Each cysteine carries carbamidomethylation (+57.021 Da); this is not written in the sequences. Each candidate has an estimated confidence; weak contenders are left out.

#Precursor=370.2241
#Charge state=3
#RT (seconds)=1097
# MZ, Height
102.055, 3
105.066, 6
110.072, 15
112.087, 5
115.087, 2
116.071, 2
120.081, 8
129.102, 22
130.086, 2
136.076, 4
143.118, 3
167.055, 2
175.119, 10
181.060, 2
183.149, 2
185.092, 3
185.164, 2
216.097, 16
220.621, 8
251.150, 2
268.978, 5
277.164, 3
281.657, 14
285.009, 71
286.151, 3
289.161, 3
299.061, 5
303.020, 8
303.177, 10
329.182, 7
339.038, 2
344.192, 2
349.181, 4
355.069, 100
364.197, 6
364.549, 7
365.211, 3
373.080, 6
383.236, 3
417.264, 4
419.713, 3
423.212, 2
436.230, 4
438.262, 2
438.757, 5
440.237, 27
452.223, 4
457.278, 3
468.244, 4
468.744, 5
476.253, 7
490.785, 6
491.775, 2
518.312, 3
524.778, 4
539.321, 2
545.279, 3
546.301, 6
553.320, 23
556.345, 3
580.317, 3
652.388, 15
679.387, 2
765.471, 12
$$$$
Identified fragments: 110.07 = H immonium, 112.09 = R-NH3 immonium, 175.12 = y1, 220.62 = y3 2+, 277.16 = y4 2+, 286.15 = y2-NH3, 303.18 = y2, 329.18 = int(SQL), 344.19 = b3, 364.55 = p-NH3 3+, 383.24 = y6 2+, 423.21 = y3-NH3, 438.76 = y7-NH3 2+, 440.24 = y3, 457.28 = b4, 490.79 = y8 2+, 539.32 = b5-NH3, 553.32 = y4, 556.35 = b5, 652.39 = y5, 765.47 = y6
Proposed peptide: KSQLVIHQR
Confidence: very high, 99%
Chemical formula: C48H85N17O13 | Precursor mass error: -0.7 ppm | Neutral mass: 1107.650 Da | Order not shown by the fragments: S2-Q3

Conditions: Species: Homo sapiens. Sample details: strain: HCC1143; material: cells; extract: HLA class I bound peptides (immunoprecipitation); method: Q Exactive. The experiment used HCD for fragmentation.